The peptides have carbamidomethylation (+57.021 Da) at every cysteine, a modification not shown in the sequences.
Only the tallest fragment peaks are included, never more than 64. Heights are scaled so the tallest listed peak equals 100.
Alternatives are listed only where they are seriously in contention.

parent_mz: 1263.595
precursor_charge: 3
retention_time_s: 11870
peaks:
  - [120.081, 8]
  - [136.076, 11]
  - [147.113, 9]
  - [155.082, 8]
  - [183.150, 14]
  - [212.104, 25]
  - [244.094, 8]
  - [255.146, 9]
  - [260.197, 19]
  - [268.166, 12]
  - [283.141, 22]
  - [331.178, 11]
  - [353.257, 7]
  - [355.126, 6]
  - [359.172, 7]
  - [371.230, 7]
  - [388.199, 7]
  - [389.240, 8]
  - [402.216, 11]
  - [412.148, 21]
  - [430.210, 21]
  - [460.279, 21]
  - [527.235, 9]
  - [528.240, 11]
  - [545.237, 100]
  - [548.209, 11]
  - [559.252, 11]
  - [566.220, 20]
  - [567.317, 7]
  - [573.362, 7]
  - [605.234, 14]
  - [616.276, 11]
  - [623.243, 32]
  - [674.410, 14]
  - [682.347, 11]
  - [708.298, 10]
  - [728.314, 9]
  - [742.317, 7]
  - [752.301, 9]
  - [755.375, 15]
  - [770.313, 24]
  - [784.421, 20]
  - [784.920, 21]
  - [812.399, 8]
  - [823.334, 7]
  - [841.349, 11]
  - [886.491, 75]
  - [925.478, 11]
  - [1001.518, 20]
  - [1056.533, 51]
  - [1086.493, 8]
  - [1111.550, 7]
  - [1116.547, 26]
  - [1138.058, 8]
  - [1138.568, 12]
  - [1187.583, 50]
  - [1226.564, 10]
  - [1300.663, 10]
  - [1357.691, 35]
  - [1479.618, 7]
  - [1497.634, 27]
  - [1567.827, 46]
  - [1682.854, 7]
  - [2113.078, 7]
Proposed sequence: ANGEGPGGFAEGQDNLYPGGAFDPLGLADDPDTLAELK
Certainty: 90%
Formula: C166H246N42O60; Matched intensity: 78%; Bond coverage: 16 of 37; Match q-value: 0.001; Protein's organism: Chlorella vulgaris; Precursor neutral mass: 3787.763 Da
Ion assignments: 147.113 [y1], 260.197 [y2], 389.240 [y3], 460.279 [y4], 573.362 [y5], 674.410 [y6], 886.491 [y8], 1001.518 [y9], 1116.547 [y10], 1187.583 [y11], 1300.663 [y12], 1357.691 [y13], 1567.827 [y15], 784.421 [y15++], 1682.854 [y16], 1056.533 [y21++], 1138.058 [y22++], 371.230 [y3-H2O], 355.126 [b4-NH3], 412.148 [b5-NH3], 566.220 [b7-NH3], 623.243 [b8-NH3], 770.313 [b9-NH3], 841.349 [b10-NH3], 1497.634 [b16-NH3], 155.082 [int(GP)], 212.104 [int(GPG)], 244.094 [int(QD)], 268.166 [int(PLG)], 283.141 [int(PGGA)], 359.172 [int(PGGF)], 430.210 [int(PGGFA)], 545.237 [int(PGGAFD)], 559.252 [int(PGGFAE)], 567.317 [int(PLGLAD)], 120.081 [imm F], 136.076 [imm Y], 784.920 [y15++ isotope], 1138.568 [y22++ isotope]

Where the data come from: Sample origin: Chlorella vulgaris. Experimental condition: material: whole cells; treatment: spark discharge; extract: pellet; time: directly processed. Digest: trypsin. The fragmentation method was HCD, and the measurements were made on Q Exactive.